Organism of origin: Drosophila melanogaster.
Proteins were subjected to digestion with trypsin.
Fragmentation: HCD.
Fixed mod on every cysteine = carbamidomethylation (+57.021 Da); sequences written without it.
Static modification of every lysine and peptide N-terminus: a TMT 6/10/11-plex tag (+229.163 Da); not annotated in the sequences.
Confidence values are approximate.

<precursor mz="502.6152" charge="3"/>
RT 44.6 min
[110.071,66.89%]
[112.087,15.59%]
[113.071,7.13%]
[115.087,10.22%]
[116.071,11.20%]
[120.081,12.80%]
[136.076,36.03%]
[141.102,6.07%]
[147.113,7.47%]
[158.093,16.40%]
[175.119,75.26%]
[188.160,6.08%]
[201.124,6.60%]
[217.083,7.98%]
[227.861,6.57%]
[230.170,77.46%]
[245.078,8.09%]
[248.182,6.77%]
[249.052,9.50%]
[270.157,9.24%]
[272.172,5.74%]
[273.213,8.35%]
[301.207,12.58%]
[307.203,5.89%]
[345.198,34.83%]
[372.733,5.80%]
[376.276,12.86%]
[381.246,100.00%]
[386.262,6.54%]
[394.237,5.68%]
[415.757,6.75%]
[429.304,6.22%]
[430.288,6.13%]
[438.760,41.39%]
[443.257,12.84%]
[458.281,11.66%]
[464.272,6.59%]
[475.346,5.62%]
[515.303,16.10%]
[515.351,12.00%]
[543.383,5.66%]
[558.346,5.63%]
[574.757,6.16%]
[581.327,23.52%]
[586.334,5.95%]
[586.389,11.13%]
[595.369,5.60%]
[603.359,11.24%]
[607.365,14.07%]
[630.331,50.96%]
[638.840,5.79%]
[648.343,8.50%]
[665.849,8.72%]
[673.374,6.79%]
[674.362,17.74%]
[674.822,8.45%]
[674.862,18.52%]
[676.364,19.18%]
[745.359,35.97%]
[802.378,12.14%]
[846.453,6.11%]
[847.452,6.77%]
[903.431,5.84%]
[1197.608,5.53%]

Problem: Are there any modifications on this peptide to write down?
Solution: Yes, as follows: deamidation on N5.

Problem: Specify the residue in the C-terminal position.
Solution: Arginine, i.e. R.

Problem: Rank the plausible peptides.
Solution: DLGDN[+0.9840]GTAKR
Chance of being right: 0.99
Next best: n/a

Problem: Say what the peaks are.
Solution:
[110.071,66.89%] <?>
[112.087,15.59%] <immonium R-NH3>
[113.071,7.13%] <?>
[115.087,10.22%] <?>
[116.071,11.20%] <?>
[120.081,12.80%] <?>
[136.076,36.03%] <?>
[141.102,6.07%] <?>
[147.113,7.47%] <?>
[158.093,16.40%] <y_1-NH3+>
[175.119,75.26%] <y_1+>
[188.160,6.08%] <?>
[201.124,6.60%] <?>
[217.083,7.98%] <?>
[227.861,6.57%] <?>
[230.170,77.46%] <cleaved tag>
[245.078,8.09%] <?>
[248.182,6.77%] <?>
[249.052,9.50%] <?>
[270.157,9.24%] <?>
[272.172,5.74%] <?>
[273.213,8.35%] <?>
[301.207,12.58%] <?>
[307.203,5.89%] <?>
[345.198,34.83%] <b_1+>
[372.733,5.80%] <y_5-NH3++>
[376.276,12.86%] <?>
[381.246,100.00%] <y_5++>
[386.262,6.54%] <?>
[394.237,5.68%] <?>
[415.757,6.75%] <?>
[429.304,6.22%] <int(AK)>
[430.288,6.13%] <a_2+>
[438.760,41.39%] <y_6++>
[443.257,12.84%] <?>
[458.281,11.66%] <b_2+>
[464.272,6.59%] <?>
[475.346,5.62%] <?>
[515.303,16.10%] <b_3+>
[515.351,12.00%] <y_2-NH3+>
[543.383,5.66%] <?>
[558.346,5.63%] <?>
[574.757,6.16%] <?>
[581.327,23.52%] <y_9++>
[586.334,5.95%] <?>
[586.389,11.13%] <y_3-NH3+>
[595.369,5.60%] <?>
[603.359,11.24%] <?>
[607.365,14.07%] <?>
[630.331,50.96%] <b_4+>
[638.840,5.79%] <?>
[648.343,8.50%] <?>
[665.849,8.72%] <?>
[673.374,6.79%] <?>
[674.362,17.74%] <?>
[674.822,8.45%] <?>
[674.862,18.52%] <?>
[676.364,19.18%] <?>
[745.359,35.97%] <b_5+>
[802.378,12.14%] <b_6+>
[846.453,6.11%] <?>
[847.452,6.77%] <?>
[903.431,5.84%] <b_7+>
[1197.608,5.53%] <?>

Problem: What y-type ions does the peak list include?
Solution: y1, y5, y6 and y9.

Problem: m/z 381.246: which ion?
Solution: m/z 381.246 is labelled y_5++, which refers to the last 5 residues (GTAKR), charge 2+.

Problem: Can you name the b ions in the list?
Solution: b1, b2, b3, b4, b5, b6 and b7.